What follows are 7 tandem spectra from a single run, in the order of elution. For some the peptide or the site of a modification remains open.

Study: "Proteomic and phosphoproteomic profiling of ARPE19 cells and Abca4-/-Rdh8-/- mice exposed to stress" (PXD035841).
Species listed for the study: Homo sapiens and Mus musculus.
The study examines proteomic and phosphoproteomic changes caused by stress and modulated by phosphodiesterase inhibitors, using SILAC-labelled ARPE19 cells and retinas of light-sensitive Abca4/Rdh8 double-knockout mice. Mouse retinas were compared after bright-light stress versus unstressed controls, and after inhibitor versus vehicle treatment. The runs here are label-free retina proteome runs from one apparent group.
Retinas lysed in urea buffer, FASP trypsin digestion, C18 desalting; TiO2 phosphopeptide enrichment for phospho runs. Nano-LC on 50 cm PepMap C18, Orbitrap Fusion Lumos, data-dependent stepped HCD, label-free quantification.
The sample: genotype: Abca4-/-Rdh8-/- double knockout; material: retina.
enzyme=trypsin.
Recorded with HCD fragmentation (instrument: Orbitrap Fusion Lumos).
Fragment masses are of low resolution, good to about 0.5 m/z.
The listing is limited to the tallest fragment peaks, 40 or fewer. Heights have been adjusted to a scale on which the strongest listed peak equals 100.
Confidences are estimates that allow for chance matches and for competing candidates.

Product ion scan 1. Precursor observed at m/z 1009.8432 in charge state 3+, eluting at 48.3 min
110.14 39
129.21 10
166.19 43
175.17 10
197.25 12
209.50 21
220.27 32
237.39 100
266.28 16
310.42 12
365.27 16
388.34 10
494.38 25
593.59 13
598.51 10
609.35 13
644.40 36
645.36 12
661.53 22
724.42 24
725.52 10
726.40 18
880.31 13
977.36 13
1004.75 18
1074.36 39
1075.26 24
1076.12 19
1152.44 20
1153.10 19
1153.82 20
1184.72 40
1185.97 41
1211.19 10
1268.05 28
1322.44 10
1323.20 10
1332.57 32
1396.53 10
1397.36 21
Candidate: VHKEDDGVPVIC(cam)QVEHPAVTGN(deam)LQTQR (confidence 0.50); VHKEDDGVPVIC(cam)QVEHPAVTGNLQTQR selected as M+1 (confidence 0.35)
Either deamidation, or the instrument picked a heavier isotope.
Fragment annotation (first sequence):
m/z 237.39: b(2)
m/z 1185.97: y(11)
m/z 1074.36: y(19)^2
m/z 110.14: immonium H
m/z 1332.57: y(24)^2
m/z 1268.05: y(23)^2
m/z 494.38: b(4)
m/z 724.42: b(6)
m/z 1152.44: y(21)^2
m/z 726.40: y(13)^2
m/z 365.27: b(3)
m/z 593.59: y(11)^2
m/z 609.35: b(5)
m/z 880.31: b(8)
m/z 175.17: y(1)
m/z 725.52: b(6)+i
m/z 1396.53: y(25)^2

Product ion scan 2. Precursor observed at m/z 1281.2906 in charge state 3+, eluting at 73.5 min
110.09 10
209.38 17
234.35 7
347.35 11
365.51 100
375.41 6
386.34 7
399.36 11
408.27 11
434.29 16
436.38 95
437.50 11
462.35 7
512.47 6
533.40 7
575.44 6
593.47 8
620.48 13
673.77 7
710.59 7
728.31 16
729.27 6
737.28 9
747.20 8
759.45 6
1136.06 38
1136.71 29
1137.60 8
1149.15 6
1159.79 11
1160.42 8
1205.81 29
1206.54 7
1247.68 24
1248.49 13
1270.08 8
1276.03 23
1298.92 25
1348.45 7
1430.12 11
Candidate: VQHAPPEMGPQPSAEASWQ(deam)FFMSDKPLNLSVSLSK (confidence 0.25); VQHAPPEMGPQ(deam)PSAEASWQFFMSDKPLNLSVSLSK (confidence 0.20); VQHAPPEMGPQPSAEASWQFFMSDKPLNLSVSLSK selected as M+1 (confidence 0.15); VQHAPPEMGPQPSAEASWQFFMSDKPLN(deam)LSVSLSK (confidence 0.15)
Fragment annotation (first sequence):
m/z 365.51: b(3)
m/z 436.38: b(4)
m/z 1136.71: y(31)^3
m/z 1205.81: y(33)^3
m/z 434.29: y(4)
m/z 620.48: y(6)
m/z 408.27: a(4)
m/z 347.35: y(3)
m/z 437.50: b(4)+i
m/z 110.09: immonium H
m/z 593.47: y(11)^2
m/z 234.35: y(2)
m/z 759.45: b(7)

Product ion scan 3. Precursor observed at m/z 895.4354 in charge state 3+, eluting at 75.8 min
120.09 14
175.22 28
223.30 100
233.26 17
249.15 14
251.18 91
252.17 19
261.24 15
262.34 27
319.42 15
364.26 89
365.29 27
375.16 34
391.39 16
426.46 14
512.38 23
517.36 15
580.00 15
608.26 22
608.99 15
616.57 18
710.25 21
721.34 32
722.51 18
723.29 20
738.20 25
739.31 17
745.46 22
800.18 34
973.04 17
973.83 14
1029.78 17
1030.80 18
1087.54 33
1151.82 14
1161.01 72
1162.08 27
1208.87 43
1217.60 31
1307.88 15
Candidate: SYLFN(deam)IMDTPGHVNFSDEVTAGLR (confidence 0.40); SYLFNIMDTPGHVNFSDEVTAGLR selected as M+1 (confidence 0.30); SYLFNIMDTPGHVN(deam)FSDEVTAGLR (confidence 0.10)
Fragment annotation (first sequence):
m/z 223.30: a(2)
m/z 251.18: b(2)
m/z 364.26: b(3)
m/z 1161.01: y(21)^2
m/z 1208.87: y(22)-18^2 or y(11)
m/z 800.18: y(15)^2
m/z 1087.54: y(20)^2
m/z 721.34: b(6)-18
m/z 1217.60: y(22)^2
m/z 175.22: y(1)
m/z 365.29: b(3)+i
m/z 608.26: b(5)-18
m/z 745.46: y(7)
m/z 723.29: y(13)^2
m/z 616.57: y(6)
m/z 722.51: b(6)-18+i
m/z 233.26: b(2)-18
m/z 1307.88: y(12)
m/z 517.36: y(5)
m/z 120.09: immonium F

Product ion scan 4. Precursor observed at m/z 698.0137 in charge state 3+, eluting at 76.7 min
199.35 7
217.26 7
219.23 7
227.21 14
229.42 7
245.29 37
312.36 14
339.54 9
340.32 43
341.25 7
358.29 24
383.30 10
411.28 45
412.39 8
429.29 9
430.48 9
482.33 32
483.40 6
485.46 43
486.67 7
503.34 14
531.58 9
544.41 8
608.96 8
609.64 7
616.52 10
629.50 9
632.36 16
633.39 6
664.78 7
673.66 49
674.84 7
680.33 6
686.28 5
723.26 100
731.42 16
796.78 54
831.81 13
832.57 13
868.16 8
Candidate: EDLAAFVEELDKVEAQER selected as M+1 (confidence 0.90)
Modified residues: none | Monoisotopic mass: 2090.0168 Da | Order not shown by the fragments: E1-D2, L10-K12, A15-R18
Fragment annotation:
m/z 723.26: y(12)^2
m/z 796.78: y(13)^2
m/z 673.66: y(11)^2
m/z 411.28: b(4)-18
m/z 340.32: b(3)-18
m/z 245.29: b(2)
m/z 482.33: b(5)-18 or y(12)^3
m/z 358.29: b(3)
m/z 632.36: y(5)
m/z 731.42: y(6)
m/z 503.34: y(4)
m/z 227.21: b(2)-18
m/z 831.81: y(14)^2
m/z 429.29: b(4)
m/z 531.58: y(13)^3
m/z 544.41: y(9)^2
m/z 608.96: y(10)^2
m/z 412.39: b(4)-18+i
m/z 633.39: y(5)+i

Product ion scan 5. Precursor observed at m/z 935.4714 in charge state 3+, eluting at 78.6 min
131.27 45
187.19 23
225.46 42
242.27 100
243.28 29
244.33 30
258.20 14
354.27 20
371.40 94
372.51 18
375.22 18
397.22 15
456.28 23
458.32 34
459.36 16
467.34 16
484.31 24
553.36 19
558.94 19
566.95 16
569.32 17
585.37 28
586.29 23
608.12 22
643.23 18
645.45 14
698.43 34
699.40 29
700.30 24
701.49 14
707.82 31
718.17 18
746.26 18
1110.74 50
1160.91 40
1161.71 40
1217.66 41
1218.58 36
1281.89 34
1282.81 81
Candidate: LQELTGSEGQVFMENVTQLLQSSHK selected as M+1 (confidence 0.50); LQELTGSEGQVFMEN(deam)VTQLLQSSHK (confidence 0.15); LQELTGSEGQVFMENVTQ(deam)LLQSSHK (confidence 0.10); LQELTGSEGQ(deam)VFMENVTQLLQSSHK (confidence 0.05)
Fragment annotation (first sequence):
m/z 242.27: b(2)
m/z 371.40: y(3) or b(3)
m/z 1160.91: y(21)^2
m/z 458.32: y(4)
m/z 1281.89: y(23)^2
m/z 699.40: y(6)
m/z 585.37: b(5)
m/z 484.31: b(4)
m/z 354.27: b(3)-17 or y(3)-17
m/z 569.32: y(5)-17
m/z 467.34: b(4)-17
m/z 645.45: b(12)^2

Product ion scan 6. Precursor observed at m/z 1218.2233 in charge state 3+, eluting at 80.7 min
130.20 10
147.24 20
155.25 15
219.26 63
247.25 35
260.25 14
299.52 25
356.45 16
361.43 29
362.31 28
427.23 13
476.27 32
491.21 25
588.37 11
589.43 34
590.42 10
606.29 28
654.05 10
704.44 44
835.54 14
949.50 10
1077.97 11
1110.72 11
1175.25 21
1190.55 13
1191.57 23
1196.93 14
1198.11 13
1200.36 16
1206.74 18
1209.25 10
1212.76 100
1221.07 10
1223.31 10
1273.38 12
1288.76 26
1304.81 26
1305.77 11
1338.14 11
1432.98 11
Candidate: M(ox)VDEDQDEEEEKDSILGQLQNLQNMDLDTIK selected as M+1 (confidence 0.60); M(ox)VDEDQDEEEEKDSILGQ(deam)LQNLQNMDLDTIK (confidence 0.10); M(ox)VDEDQDEEEEKDSILGQLQN(deam)LQNMDLDTIK (confidence 0.05)
Fragment annotation (first sequence):
m/z 219.26: a(2)
m/z 704.44: y(6)
m/z 247.25: b(2)
m/z 589.43: y(5)
m/z 476.27: y(4)
m/z 361.43: y(3)
m/z 606.29: b(5)
m/z 1304.81: y(11)
m/z 491.21: b(4)
m/z 147.24: y(1)
m/z 260.25: y(2)
m/z 835.54: y(7)
m/z 1190.55: y(10)
m/z 1273.38: y(22)^2
m/z 1110.72: b(19)^2
m/z 588.37: b(5)-18
m/z 1432.98: y(12)
m/z 1338.14: y(23)^2
m/z 1305.77: y(11)+i
m/z 949.50: y(8)
m/z 130.20: y(1)-17
m/z 590.42: y(5)+i

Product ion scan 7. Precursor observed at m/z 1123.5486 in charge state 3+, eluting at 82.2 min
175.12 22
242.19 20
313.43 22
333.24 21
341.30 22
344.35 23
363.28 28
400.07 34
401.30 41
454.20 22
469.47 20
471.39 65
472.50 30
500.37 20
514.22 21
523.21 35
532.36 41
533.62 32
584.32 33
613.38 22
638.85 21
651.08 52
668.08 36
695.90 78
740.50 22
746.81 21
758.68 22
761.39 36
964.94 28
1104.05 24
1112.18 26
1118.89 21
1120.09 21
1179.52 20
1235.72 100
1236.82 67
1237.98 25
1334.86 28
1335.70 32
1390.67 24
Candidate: SALQAIGVEAHQAIMIGDDIVGDVGGAQQC(cam)GMR selected as M+1 (confidence 0.40); SALQAIGVEAHQ(deam)AIMIGDDIVGDVGGAQQC(cam)GMR (confidence 0.25); SALQAIGVEAHQAIMIGDDIVGDVGGAQ(deam)QC(cam)GMR (confidence 0.15)
Fragment annotation (first sequence):
m/z 1235.72: y(12)
m/z 1236.82: y(12)+i
m/z 471.39: b(5)
m/z 651.08: y(5)
m/z 532.36: y(10)^2
m/z 761.39: y(6)-18 or b(15)^2
m/z 668.08: y(13)^2
m/z 523.21: y(4)
m/z 400.07: b(4)
m/z 584.32: b(6)
m/z 363.28: y(3)
m/z 1334.86: y(13)
m/z 613.38: a(7)
m/z 454.20: b(5)-17 or y(8)^2
m/z 175.12: y(1)
m/z 740.50: b(8)
m/z 638.85: b(13)^2